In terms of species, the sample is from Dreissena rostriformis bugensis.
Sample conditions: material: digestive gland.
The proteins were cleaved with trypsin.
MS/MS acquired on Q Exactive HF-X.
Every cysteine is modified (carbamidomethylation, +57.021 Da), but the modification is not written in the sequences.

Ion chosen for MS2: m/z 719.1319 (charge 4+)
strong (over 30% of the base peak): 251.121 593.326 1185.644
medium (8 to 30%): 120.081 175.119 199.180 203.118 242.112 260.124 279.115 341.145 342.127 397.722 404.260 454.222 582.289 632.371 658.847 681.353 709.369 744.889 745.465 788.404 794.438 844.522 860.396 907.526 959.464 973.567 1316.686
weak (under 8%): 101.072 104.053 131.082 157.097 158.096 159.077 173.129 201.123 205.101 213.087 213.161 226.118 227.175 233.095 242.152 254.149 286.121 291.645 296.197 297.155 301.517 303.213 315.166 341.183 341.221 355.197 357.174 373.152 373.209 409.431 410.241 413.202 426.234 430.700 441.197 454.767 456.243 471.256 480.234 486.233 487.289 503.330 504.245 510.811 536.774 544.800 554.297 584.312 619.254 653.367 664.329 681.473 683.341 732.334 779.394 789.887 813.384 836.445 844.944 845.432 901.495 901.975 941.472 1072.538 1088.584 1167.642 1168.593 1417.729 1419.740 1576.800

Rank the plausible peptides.
FMPQDIQVILLSATMPDEVLEVTKR (confident, 99%)

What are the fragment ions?
175.119 y(1), 303.213 y(2), 404.260 y(3), 503.330 y(4), 632.371 y(5), 844.522 y(7), 973.567 y(8), 487.289 y(8)++, 1088.584 y(9), 544.800 y(9)++, 593.326 y(10)++, 1316.686 y(11), 658.847 y(11)++, 1417.729 y(12), 709.369 y(12)++, 744.889 y(13)++, 788.404 y(14)++, 844.944 y(15)++, 901.495 y(16)++, 279.115 b(2), 619.254 b(5), 732.334 b(6), 860.396 b(7), 959.464 b(8), 1072.538 b(9), 779.394 y(14)-H2O++, 251.121 a(2), 131.082 SA-CO internal, 159.077 SA internal, 173.129 LS-CO internal, 199.180 IL-CO internal, 201.123 LS internal, 205.101 TM-CO internal, 213.087 PD internal, 213.161 VI internal, 226.118 PQ internal, 227.175 IL internal, 233.095 TM internal, 242.112 SAT-H2O internal, 260.124 SAT internal, 341.145 PQD internal, 341.221 IQV internal, 342.127 PDE internal, 357.174 QDI internal, 373.209 LSAT internal, 441.197 PDEV internal, 456.243 DIQV internal, 582.289 PQDIQ internal, 681.353 PQDIQV internal, 101.072 imm Q, 104.053 imm M, 120.081 imm F

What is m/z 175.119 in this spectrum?
The peak at m/z 175.119 is the ion y(1), which here means the last residue (R), charge 1+.

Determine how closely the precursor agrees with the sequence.
Calculation gives m/z 719.1342, hence an error of -3.2 ppm.